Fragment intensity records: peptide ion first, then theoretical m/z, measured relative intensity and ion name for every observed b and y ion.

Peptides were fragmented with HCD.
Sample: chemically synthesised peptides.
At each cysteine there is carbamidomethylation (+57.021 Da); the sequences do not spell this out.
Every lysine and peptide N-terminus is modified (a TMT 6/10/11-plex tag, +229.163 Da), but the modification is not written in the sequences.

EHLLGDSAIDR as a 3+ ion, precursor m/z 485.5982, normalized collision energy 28
496.272=100 (b2);
733.348=70 (y7);
305.182=43 (b3 2+);
609.356=35 (b3);
561.299=26 (y5);
846.432=22 (y8);
447.748=19 (b6 2+);
248.639=18 (b2 2+);
175.119=17 (y1);
361.724=16 (b4 2+);
676.326=13 (y6);
474.267=11 (y4);
403.230=8 (y3);
390.234=7 (b5 2+);
359.213=6 (b1);
491.264=6 (b7 2+);
423.719=4 (y8 2+);
480.261=4 (y9 2+);
290.146=2 (y2);
640.838=2 (b10 2+);
722.440=2 (b4);
526.782=1 (b8 2+)

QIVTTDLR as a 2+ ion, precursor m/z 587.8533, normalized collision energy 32
288.203=100 (y2);
887.504=69 (b6);
358.229=10 (b1);
570.381=10 (b3);
471.313=9 (b2);
175.119=8 (y1);
817.478=5 (y7);
671.429=4 (b4);
704.394=3 (y6);
772.477=2 (b5);
1000.588=2 (b7);
605.325=1 (y5)

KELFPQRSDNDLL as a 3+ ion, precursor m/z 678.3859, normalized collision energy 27
488.815=100 (b4 2+);
894.986=67 (b11 2+);
415.281=58 (b3 2+);
358.739=42 (b2 2+);
1057.527=33 (y9);
132.102=25 (y1);
951.528=25 (b12 2+);
245.186=8 (y2);
529.267=8 (y9 2+);
601.371=8 (b6 2+);
780.451=8 (b9 2+);
1204.596=8 (y10)

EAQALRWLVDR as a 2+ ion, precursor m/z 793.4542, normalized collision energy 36
706.398=100 (b10 2+);
175.119=92 (y1);
1411.790=65 (b10);
614.352=26 (y10 2+);
359.213=14 (b1);
629.346=10 (b4);
558.308=9 (b3);
688.378=9 (y5);
648.885=7 (b9 2+);
742.430=7 (b5);
430.250=6 (b2);
449.769=6 (b6 2+);
898.531=6 (b6);
599.351=5 (b8 2+);
290.146=4 (y2);
502.298=3 (y4);
1296.763=3 (b9);
389.214=2 (y3);
542.809=2 (b7 2+);
1227.696=2 (y10);
578.833=1 (y9 2+);
1084.610=1 (b7)

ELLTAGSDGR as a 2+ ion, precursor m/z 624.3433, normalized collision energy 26
232.140=100 (y2);
1016.546=55 (b8);
359.213=14 (b1);
585.381=13 (b3);
472.297=10 (b2);
663.306=9 (y7);
686.429=9 (b4);
889.474=9 (y9);
757.466=7 (b5);
776.390=7 (y8);
175.119=4 (y1);
562.258=4 (y6);
491.221=3 (y5);
814.487=3 (b6);
901.519=3 (b7);
1073.568=3 (b9);
347.167=1 (y3)

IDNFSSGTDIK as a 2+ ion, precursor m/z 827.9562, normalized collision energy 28
489.360=100 (y2);
1166.553=69 (b9);
458.281=59 (b2);
376.276=38 (y1);
1197.631=29 (y9);
343.254=28 (b1);
806.425=22 (b5);
1312.658=19 (y10);
936.520=18 (y7);
719.393=17 (b4);
1279.637=13 (b10);
849.488=12 (y6);
572.324=11 (b3);
762.456=11 (y5);
893.457=9 (b6);
1083.588=7 (y8);
604.387=5 (y3);
705.434=4 (y4)

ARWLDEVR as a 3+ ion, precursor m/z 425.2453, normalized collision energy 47
175.119=100 (y1);
274.187=79 (y2);
436.253=38 (b5 2+);
403.230=36 (y3);
301.207=31 (b1);
229.158=27 (b2 2+);
518.257=25 (y4);
631.341=15 (y5);
817.420=9 (y6);
322.198=7 (b3 2+);
378.740=7 (b4 2+);
457.308=7 (b2);
643.388=3 (b3);
871.499=3 (b5)

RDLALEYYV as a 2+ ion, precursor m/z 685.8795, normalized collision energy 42
464.277=100 (b6 2+);
927.546=64 (b6);
399.755=33 (b5 2+);
343.213=30 (b4 2+);
281.150=23 (y2);
798.503=22 (b5);
545.808=19 (b7 2+);
501.298=10 (b2);
614.382=7 (b3);
1090.609=5 (b7);
118.086=4 (y1)

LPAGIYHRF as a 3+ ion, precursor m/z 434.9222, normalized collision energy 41
343.254=100 (b1);
568.366=41 (b4);
622.310=28 (y4);
511.344=23 (b3);
459.246=20 (y3);
440.307=12 (b2);
322.187=8 (y2);
230.127=6 (y3 2+);
792.415=5 (y6);
166.086=4 (y1);
311.658=2 (y4 2+);
681.450=2 (b5);
735.394=2 (y5);
863.452=2 (y7)

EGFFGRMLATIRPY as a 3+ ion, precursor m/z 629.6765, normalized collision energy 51
279.134=100 (y2);
563.303=100 (b3);
416.234=75 (b2);
359.213=42 (b1);
462.250=40 (b6 2+);
710.371=40 (b4);
720.404=23 (y6);
767.393=21 (b5);
833.488=14 (y7);
527.771=12 (b7 2+);
964.528=12 (y8);
435.235=10 (y3);
619.831=10 (b9 2+);
649.367=8 (y5)